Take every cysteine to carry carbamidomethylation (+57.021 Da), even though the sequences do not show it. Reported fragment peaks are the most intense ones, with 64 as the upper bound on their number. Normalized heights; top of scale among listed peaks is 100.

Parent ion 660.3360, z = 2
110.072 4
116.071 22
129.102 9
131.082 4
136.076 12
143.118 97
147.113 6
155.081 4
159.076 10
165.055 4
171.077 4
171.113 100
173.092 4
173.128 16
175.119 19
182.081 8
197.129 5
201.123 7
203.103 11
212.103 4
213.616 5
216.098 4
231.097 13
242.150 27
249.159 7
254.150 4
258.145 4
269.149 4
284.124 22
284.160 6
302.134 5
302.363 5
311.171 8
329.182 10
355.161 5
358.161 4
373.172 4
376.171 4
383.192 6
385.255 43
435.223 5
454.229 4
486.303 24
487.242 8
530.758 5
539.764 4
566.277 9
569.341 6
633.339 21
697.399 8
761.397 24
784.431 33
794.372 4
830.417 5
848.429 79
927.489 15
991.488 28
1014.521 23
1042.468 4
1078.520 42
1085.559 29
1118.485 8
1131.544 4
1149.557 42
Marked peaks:
* 175.119 = y1 +R
* 385.255 = y3 +PL
* 486.303 = y4 +T
* 633.339 = y5 +M[+15.9949]
* 761.397 = y6 +Q
* 848.429 = y7 +S
* 991.488 = y8 +E[+14.0157]
* 1078.520 = y9 +S
* 539.764 = y9²⁺
* 1149.557 = y10 +A
* 171.113 = b2 +AV
* 242.150 = b3 +A
* 329.182 = b4 +S
* 569.341 = y5-CH4SO
* 697.399 = y6-CH4SO
* 784.431 = y7-CH4SO
* 830.417 = y7-H2O
* 927.489 = y8-CH4SO
* 487.242 = y8-H2O²⁺
* 1014.521 = y9-CH4SO
* 530.758 = y9-H2O²⁺
* 1085.559 = y10-CH4SO
* 1131.544 = y10-H2O
* 566.277 = y10-H2O²⁺
* 311.171 = b4-H2O
* 454.229 = b5-H2O
* 143.118 = a2
* 131.082 = AS-CO internal
* 159.076 = AS internal
* 203.103 = SE[+14.0157]-CO internal
* 216.098 = SQ internal
* 231.097 = SE[+14.0157] internal
* 258.145 = VAS internal
* 284.124 = ASE[+14.0157]-H2O internal
* 302.134 = ASE[+14.0157] internal
Matches: {"AVASE[+14.0157]SQM[+15.9949]TPLR": "good"}
Modifications: methylation on E5 and oxidation on M8
Elemental formula: C54H94N16O20S
Calculated monoisotopic mass: 1318.6551 Da
Mass error: +1.8 ppm
Cleavages seen: 9 of 11
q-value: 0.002

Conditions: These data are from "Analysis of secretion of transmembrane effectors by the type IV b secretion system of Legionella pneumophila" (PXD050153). The sample is from Legionella pneumophila. Digestion was done with trypsin. The fragmentation method was HCD, and the measurements were made on Q Exactive.